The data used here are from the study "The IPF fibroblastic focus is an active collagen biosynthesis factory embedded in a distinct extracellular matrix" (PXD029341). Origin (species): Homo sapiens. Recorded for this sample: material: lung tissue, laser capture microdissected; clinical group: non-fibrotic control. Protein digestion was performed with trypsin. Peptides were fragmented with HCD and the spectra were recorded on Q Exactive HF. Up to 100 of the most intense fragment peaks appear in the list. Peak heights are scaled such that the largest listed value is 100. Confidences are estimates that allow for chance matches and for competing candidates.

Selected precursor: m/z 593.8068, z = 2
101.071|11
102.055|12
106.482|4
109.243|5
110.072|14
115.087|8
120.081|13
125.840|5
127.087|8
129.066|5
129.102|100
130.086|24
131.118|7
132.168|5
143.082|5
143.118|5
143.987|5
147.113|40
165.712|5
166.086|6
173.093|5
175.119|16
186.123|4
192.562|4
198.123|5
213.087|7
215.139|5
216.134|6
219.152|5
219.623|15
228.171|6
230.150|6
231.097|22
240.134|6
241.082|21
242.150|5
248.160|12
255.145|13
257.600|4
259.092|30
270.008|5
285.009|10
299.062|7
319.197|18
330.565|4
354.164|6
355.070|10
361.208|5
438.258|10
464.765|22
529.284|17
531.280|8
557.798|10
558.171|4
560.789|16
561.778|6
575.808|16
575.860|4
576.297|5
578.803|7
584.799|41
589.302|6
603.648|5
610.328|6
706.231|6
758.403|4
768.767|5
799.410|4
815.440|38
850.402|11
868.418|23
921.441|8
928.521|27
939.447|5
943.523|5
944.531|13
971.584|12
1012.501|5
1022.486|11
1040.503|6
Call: EELGARPDATK - 0.99
PTMs: none | Precursor mass error: +0.1 ppm | Intensity explained: 60% | Cleavages seen: 8 of 10 | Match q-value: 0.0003 | Organism: Homo sapiens
Ion assignments: y1-H2O = 129.102, p-H2O^2 = 584.799, y1 = 147.113, y8 = 815.440, b2 = 259.092, y9 = 928.521, y1-NH3 = 130.086, b8 = 868.418, a2 = 231.097, y9^2 = 464.765, b2-H2O = 241.082, y3 = 319.197, y10^2 = 529.284, y2 = 248.160, a1 = 102.055, b8-H2O = 850.402, b10-H2O = 1022.486, internal-GA-CO = 101.071, y5 = 531.280, b9-H2O = 921.441, internal-PD = 213.087, b3-H2O = 354.164, y2-H2O = 230.150, b10 = 1040.503, internal-AT = 173.093, b9 = 939.447, internal-LGA = 242.150, internal-GA = 129.066, a10 = 1012.501, y7 = 758.403